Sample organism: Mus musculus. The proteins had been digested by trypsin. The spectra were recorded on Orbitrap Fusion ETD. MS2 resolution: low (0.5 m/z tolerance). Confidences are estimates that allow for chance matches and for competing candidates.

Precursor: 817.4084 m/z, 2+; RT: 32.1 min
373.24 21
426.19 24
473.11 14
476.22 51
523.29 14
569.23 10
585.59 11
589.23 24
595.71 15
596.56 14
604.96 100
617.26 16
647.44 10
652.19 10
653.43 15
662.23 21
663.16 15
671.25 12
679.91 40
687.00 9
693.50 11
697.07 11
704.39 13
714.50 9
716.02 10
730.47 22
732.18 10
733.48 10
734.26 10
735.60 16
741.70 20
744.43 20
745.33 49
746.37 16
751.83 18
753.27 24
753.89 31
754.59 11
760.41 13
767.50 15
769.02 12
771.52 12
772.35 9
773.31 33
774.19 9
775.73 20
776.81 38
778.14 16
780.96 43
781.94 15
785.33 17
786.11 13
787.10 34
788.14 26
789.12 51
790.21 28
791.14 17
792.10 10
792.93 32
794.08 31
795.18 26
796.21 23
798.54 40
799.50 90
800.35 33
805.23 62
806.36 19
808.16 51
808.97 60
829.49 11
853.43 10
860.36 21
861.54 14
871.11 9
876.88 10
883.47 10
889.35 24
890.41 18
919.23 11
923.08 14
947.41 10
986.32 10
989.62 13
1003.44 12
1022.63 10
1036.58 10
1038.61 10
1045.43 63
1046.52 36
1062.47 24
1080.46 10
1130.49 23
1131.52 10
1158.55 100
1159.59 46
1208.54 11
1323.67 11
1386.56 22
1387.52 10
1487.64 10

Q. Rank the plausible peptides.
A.
1. FYDYGKDRIPMTK - 0.99

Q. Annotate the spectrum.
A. y6++ (373.24); b3 (426.19); y4 (476.22); y9++ or b8++ (523.29); b4 or y5 (589.23); y10++ (604.96); y6 (745.33); y6 13C (746.37); p-H2O++ (808.16); y7 (860.36); y7 13C (861.54); b7 (889.35); b8 or y9 (1045.43); b9 (1158.55); b9 13C (1159.59); y10 (1208.54); y11 (1323.67); b11 (1386.56); b11 13C (1387.52); b12 (1487.64)

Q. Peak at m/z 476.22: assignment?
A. The peak at m/z 476.22 comes from y4, that is, the last 4 residues (PMTK), charge 1+.